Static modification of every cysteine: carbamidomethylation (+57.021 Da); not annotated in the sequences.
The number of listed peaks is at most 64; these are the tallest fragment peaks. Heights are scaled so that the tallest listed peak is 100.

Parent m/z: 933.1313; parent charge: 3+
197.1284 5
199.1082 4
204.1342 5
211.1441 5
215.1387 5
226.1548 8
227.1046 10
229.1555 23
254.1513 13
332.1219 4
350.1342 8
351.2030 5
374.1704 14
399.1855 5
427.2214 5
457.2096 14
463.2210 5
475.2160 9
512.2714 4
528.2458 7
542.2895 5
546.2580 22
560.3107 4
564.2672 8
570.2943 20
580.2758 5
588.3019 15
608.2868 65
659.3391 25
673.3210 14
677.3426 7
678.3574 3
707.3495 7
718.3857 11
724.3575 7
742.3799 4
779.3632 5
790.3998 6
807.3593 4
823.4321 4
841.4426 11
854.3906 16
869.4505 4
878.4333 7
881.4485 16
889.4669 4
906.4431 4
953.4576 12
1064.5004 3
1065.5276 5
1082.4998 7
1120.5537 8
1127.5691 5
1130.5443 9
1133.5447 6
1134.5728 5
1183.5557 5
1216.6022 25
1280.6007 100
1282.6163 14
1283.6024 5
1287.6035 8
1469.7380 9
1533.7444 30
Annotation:
- 1280.6007: y11
- 608.2868: y5
- 1533.7444: y14
- 1216.6022: y11-CH4SO
- 659.3391: b6-H2O
- 546.2580: b5-H2O
- 854.3906: y7
- 588.3019: internal PEFTL
- 374.1704: internal PEF
- 673.3210: internal PTEVM[+15.9949]V
- 254.1513: internal PGV
- 953.4576: y8
- 227.1046: internal PE
- 475.2160: internal PEFT
- 1469.7380: y14-CH4SO
- 350.1342: b3
- 564.2672: b5
- 707.3495: y6
- 1082.4998: y9
- 1133.5447: b10-H2O
- 1183.5557: y10
- 197.1284: internal VP
- 204.1342: y2
- 215.1387: internal LT
- 463.2210: b4
- 351.2030: y3
- 427.2214: internal VPTE
- 211.1441: internal IP
- 199.1082: internal PT
- 332.1219: b3-H2O
- 1064.5004: y9-H2O
Best match: FSDLTIPEFTLPGVPTEVM[+15.9949]VPCFGK
Confidence in the match: 0.99
PTMs: oxidation on M19
Chemical formula: C129H197N27O38S2
Error: -1.2 ppm
Matched intensity: 65%
Bonds covered: 13 of 24
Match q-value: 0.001
Source protein: Apolipoprotein Bb, tandem duplicate 1 isoform X1 (apobb.1, A0A8M2B7H0)
Protein's organism: Danio rerio
Observed mass: 2796.372 Da
Stretches of unproven order: F1-D3, I6-L11, P12-V14, P21-C22, G24-K25

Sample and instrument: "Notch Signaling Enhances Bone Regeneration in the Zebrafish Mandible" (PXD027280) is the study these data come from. The specimen is from Danio rerio. Recorded for this sample: material: regenerating mandible tissue. The protease here was trypsin. Source instrument: Q Exactive HF. Multiply charged fragments may be listed at their singly charged m/z, since the data were charge-deconvoluted.